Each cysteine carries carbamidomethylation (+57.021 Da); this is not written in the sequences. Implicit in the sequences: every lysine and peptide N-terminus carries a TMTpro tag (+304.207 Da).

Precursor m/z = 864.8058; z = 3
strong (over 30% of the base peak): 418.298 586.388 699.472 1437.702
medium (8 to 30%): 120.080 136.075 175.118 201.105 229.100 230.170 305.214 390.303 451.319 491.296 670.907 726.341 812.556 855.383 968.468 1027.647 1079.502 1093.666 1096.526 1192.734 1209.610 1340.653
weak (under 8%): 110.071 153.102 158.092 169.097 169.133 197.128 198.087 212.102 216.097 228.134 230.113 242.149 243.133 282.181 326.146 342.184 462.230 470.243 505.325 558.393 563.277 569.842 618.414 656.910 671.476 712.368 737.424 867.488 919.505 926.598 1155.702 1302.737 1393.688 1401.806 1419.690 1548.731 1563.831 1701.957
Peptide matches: {"IPALLNTQPMLQLEYTATDR": 0.99}
PTMs: only the fixed ones
Error: +0.1 ppm
Intensity explained: 79%
Bonds covered: 16 of 19
Protein: Fatty acid synthase (Fasn, P19096)
Neutral mass: 2591.396 Da
Order taken from the database: P2-A3, A17-D19
Peak identities: y1 175.118, y4 462.230, y5 563.277, y6 726.341, y7 855.383, y8 968.468, y9 1096.526, y10 1209.610, y11 1340.653, y12 1437.702, b1 418.298, b3 586.388, b4 699.472, b5 812.556, b6 926.598, b7 1027.647, b8 1155.702, y1-NH3 158.092, y9-NH3 1079.502, y12-H2O 1419.690, y13-NH3 1548.731, a1 390.303, a3 558.393, a4 671.476, internal PA 169.097, internal NT-H2O 198.087, internal PM-CO 201.105, internal TQ-H2O 212.102, internal NT 216.097, internal LN 228.134, internal PM 229.100, internal TQ 230.113, internal LQ 242.149, internal LE 243.133, internal PAL 282.181, internal PML 342.184, internal QPML 470.243, internal PMLQLE 712.368, imm. Y 136.075, whole tag 305.214

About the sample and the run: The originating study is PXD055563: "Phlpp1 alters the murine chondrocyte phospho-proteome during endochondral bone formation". The sample is from Mus musculus. Conditions of this sample: material: chondrocytes; extract: total protein (unenriched); fraction: 05. Proteolysis was carried out with trypsin. Measurements were performed with Orbitrap Fusion Lumos as the instrument.